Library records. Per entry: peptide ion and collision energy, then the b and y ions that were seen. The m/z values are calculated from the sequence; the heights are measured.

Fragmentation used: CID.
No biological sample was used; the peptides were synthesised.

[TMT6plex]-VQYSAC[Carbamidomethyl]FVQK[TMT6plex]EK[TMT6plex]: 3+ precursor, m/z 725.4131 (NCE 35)
329.239 / 23 <b1>
376.276 / 30 <y1>
431.792 / 9 <y3^2>
457.297 / 23 <b2>
495.821 / 20 <y4^2>
505.318 / 20 <y2>
545.355 / 14 <y5^2>
618.889 / 20 <y6^2>
620.361 / 16 <b3>
698.905 / 18 <y7^2>
707.393 / 14 <b4>
734.423 / 11 <y8^2>
778.430 / 39 <b5>
835.460 / 30 <b10^2>
859.471 / 59 <y10^2>
862.576 / 20 <y3>
899.982 / 30 <b11^2>
923.500 / 100 <y11^2>
938.460 / 11 <b6>
990.635 / 18 <y4>
1085.529 / 14 <b7>
1089.703 / 7 <y5>
1184.597 / 14 <b8>
1236.772 / 5 <y6>
1312.656 / 5 <b9>
1396.802 / 5 <y7>

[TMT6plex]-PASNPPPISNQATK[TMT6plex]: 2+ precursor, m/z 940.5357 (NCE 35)
376.276 / 6 <y1>
398.260 / 11 <b2>
477.323 / 6 <y2>
485.292 / 15 <b3>
548.361 / 6 <y3>
592.845 / 7 <y9^2>
599.335 / 73 <b4>
641.372 / 14 <y10^2>
676.419 / 4 <y4>
696.388 / 15 <b5>
790.462 / 7 <y5>
793.441 / 2 <b6>
877.494 / 13 <y6>
890.493 / 1 <b7>
990.578 / 1 <y7>
1003.577 / 5 <b8>
1087.631 / 13 <y8>
1090.609 / 3 <b9>
1184.684 / 32 <y9>
1204.652 / 2 <b10>
1281.736 / 100 <y10>
1332.711 / 2 <b11>
1395.779 / 7 <y11>
1403.748 / 4 <b12>
1482.811 / 5 <y12>
1504.796 / 3 <b13>

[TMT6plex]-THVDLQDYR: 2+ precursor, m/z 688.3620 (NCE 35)
331.218 / 4 <b1>
338.182 / 81 <y2>
453.209 / 2 <y3>
462.261 / 2 <b6^2>
468.277 / 5 <b2>
519.775 / 4 <b7^2>
523.257 / 2 <y8^2>
567.345 / 7 <b3>
581.268 / 2 <y4>
601.306 / 3 <b8^2>
682.372 / 23 <b4>
694.352 / 20 <y5>
795.456 / 4 <b5>
809.379 / 6 <y6>
908.447 / 4 <y7>
923.515 / 4 <b6>
1038.542 / 100 <b7>
1045.506 / 6 <y8>
1201.605 / 5 <b8>

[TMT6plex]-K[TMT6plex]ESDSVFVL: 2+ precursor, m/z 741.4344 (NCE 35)
459.768 / 37 <b4^2>
503.284 / 11 <b5^2>
552.819 / 51 <b6^2>
587.428 / 4 <b1>
626.353 / 100 <b7^2>
675.887 / 92 <b8^2>
679.366 / 1 <y6>
716.471 / 2 <b2>
803.503 / 1 <b3>
918.530 / 3 <b4>
1005.562 / 2 <b5>
1104.630 / 6 <b6>
1251.698 / 4 <b7>

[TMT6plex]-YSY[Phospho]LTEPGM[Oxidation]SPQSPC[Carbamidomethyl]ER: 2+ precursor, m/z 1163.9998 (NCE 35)
393.234 / 4 <b1>
464.192 / 1 <y3>
480.266 / 2 <b2>
561.245 / 15 <y4>
631.269 / 1 <y11^2>
648.277 / 10 <y5>
695.790 / 1 <y12^2>
723.295 / 3 <b3>
776.336 / 3 <y6>
836.379 / 13 <b4>
873.388 / 32 <y7>
924.371 / 1 <y15^2>
937.427 / 8 <b5>
960.420 / 17 <y8>
1066.470 / 100 <b6>
1107.456 / 5 <y9>
1220.544 / 4 <b8>
1261.530 / 93 <y11>
1367.579 / 7 <b9>
1390.573 / 9 <y12>
1454.611 / 3 <b10>
1491.620 / 9 <y13>
1551.664 / 1 <b11>
1604.704 / 4 <y14>
1679.723 / 5 <b12>
1766.755 / 1 <b13>
1934.766 / 3 <y16>

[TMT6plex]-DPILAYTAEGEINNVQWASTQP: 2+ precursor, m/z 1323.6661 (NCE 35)
432.209 / 2 <y4>
503.246 / 4 <y5>
555.334 / 33 <b3>
668.418 / 19 <b4>
689.325 / 2 <y6>
739.455 / 27 <b5>
817.384 / 9 <y7>
902.518 / 53 <b6>
916.452 / 3 <y8>
1003.566 / 33 <b7>
1030.495 / 17 <y9>
1074.603 / 57 <b8>
1144.538 / 22 <y10>
1203.646 / 85 <b9>
1257.622 / 56 <y11>
1260.667 / 24 <b10>
1386.665 / 4 <y12>
1389.710 / 76 <b11>
1443.686 / 10 <y13>
1502.794 / 100 <b12>
1572.729 / 10 <y14>
1616.837 / 14 <b13>
1643.766 / 7 <y15>
1730.880 / 15 <b14>
1744.814 / 6 <y16>
1829.948 / 37 <b15>
1958.007 / 18 <b16>
1978.914 / 2 <y18>

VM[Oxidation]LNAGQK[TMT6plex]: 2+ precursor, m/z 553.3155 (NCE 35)
247.111 / 28 <b2>
360.195 / 22 <b3>
373.722 / 1 <y5^2>
376.276 / 72 <y1>
430.264 / 31 <y6^2>
474.238 / 23 <b4>
503.781 / 15 <y7^2>
504.334 / 43 <y2>
561.356 / 100 <y3>
602.297 / 7 <b6>
632.393 / 48 <y4>
730.355 / 20 <b7>
746.436 / 56 <y5>
859.520 / 83 <y6>

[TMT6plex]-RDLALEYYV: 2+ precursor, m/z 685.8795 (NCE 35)
281.150 / 5 <y2>
343.213 / 27 <b4^2>
386.271 / 3 <b1>
399.755 / 8 <b5^2>
444.213 / 2 <y3>
464.277 / 49 <b6^2>
501.298 / 11 <b2>
545.808 / 79 <b7^2>
573.255 / 4 <y4>
614.382 / 11 <b3>
627.340 / 100 <b8^2>
757.377 / 1 <y6>
798.503 / 7 <b5>
870.461 / 2 <y7>
927.546 / 21 <b6>
985.488 / 1 <y8>
1090.609 / 19 <b7>
1253.673 / 2 <b8>

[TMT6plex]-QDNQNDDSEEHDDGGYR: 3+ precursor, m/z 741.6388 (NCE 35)
226.616 / 5 <y4^2>
338.182 / 5 <y2>
341.643 / 2 <y6^2>
358.229 / 12 <b1>
395.204 / 6 <y3>
410.173 / 33 <y7^2>
452.225 / 97 <y4>
473.256 / 50 <b2>
474.694 / 9 <y8^2>
539.215 / 8 <y9^2>
567.252 / 52 <y5>
582.731 / 100 <y10^2>
587.299 / 20 <b3>
640.245 / 55 <y11^2>
682.279 / 68 <y6>
697.758 / 29 <y12^2>
715.357 / 30 <b4>
754.780 / 5 <y13^2>
771.319 / 29 <b11^2>
818.809 / 9 <y14^2>
819.338 / 61 <y7>
829.400 / 70 <b5>
875.830 / 44 <y15^2>
886.346 / 97 <b13^2>
914.856 / 14 <b14^2>
933.344 / 5 <y16^2>
943.367 / 15 <b15^2>
944.427 / 77 <b6>
948.381 / 23 <y8>
1024.899 / 11 <b16^2>
1059.454 / 56 <b7>
1077.423 / 9 <y9>
1146.486 / 11 <b8>
1164.455 / 6 <y10>
1275.529 / 17 <b9>
1279.482 / 8 <y11>
1394.509 / 5 <y12>
1404.571 / 21 <b10>
1508.552 / 3 <y13>

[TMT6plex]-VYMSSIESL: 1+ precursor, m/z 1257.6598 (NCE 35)
492.302 / 14 <b2>
623.342 / 19 <b3>
710.374 / 20 <b4>
797.406 / 42 <b5>
910.491 / 44 <b6>
929.428 / 2 <y8>
1039.533 / 100 <b7>
1126.565 / 85 <b8>